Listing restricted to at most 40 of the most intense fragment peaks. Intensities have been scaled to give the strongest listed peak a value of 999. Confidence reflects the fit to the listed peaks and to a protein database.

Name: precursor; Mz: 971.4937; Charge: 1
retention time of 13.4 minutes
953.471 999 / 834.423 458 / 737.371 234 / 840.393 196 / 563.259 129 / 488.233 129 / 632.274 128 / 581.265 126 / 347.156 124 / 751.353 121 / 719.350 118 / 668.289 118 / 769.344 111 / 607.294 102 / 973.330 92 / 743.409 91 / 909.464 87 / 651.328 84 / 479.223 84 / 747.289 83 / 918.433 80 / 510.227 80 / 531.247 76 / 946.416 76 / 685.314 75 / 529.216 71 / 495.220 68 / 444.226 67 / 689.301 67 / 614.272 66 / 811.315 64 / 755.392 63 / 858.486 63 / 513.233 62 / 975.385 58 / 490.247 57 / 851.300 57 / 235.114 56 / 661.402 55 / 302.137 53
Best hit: HPSSTASTAL
Match confidence: very high, 99%
Mass error: +14.9 ppm; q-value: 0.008; Residues whose order the peaks leave open: S3-T5
Ion assignments: b2 = 235.114; int SSTA = 347.156; b5 = 510.227; b6-H2O = 563.259; b6 = 581.265; b7 = 668.289; y8-H2O = 719.350; y8 = 737.371; b8-H2O = 751.353; b8 = 769.344; y9 = 834.423; b9 = 840.393; precursor-H2O = 953.471

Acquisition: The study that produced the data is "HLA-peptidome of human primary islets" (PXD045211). Biological source: Homo sapiens. Conditions of this sample: material: pancreatic islets; clinical group: non-diabetic donor; treatment: none (untreated); extract: HLA class I-bound peptides (W6/32 immunoprecipitation). Enzyme: none (no digestion step). Spectra from timsTOF SCP.